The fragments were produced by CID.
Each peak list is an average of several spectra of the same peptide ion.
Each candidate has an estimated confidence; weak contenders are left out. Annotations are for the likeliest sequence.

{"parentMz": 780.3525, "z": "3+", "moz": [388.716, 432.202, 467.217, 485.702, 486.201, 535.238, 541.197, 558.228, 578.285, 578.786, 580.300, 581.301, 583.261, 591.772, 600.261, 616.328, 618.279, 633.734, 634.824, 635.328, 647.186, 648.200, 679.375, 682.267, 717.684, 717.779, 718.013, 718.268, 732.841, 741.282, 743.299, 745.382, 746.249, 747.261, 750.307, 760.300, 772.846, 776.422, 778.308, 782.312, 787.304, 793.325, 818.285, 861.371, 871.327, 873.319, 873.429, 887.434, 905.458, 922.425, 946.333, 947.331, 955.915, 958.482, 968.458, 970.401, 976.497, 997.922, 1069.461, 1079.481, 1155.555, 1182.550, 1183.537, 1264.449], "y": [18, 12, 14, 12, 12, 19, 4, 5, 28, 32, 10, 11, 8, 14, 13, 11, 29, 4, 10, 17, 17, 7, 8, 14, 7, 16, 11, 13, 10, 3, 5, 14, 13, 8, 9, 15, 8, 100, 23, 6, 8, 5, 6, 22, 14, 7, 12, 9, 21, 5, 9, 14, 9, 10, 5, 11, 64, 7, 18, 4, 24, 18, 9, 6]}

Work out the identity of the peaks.
467.217 (y3 +YER), 580.300 (y4 +I), 679.375 (y5 +V), 776.422 (y6 +P), 388.716 (y6^2+), 905.458 (y7 +E), 976.497 (y8 +A), 732.841 (y12^2+), 861.371 (y14^2+ +C[+57.0215]P), 997.922 (y16^2+ +SW), 432.202 (b5), 618.279 (b6 +W), 778.308 (b7 +C[+57.0215]), 1264.449 (b11), 958.482 (y8-H2O), 772.846 (y13-NH3^2+), 600.261 (b6-H2O), 760.300 (b7-H2O), 750.307 (a7)

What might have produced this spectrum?
GSSLSWC[+57.0215]PDC[+57.0215]NVAEPVIYER
Assignment confidence: 99%
Other possibilities: -

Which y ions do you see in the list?
y3, y4, y5, y6, y7, y8, y12, y14 and y16.

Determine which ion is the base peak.
Peak m/z 776.422 -> y6: the last 6 residues (PVIYER), charge 1+.

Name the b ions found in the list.
b5, b6, b7 and b11.

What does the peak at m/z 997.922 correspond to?
The peak at m/z 997.922 is the ion y16^2+, which here means the last 16 residues (SWCPDCNVAEPVIYER), charge 2+.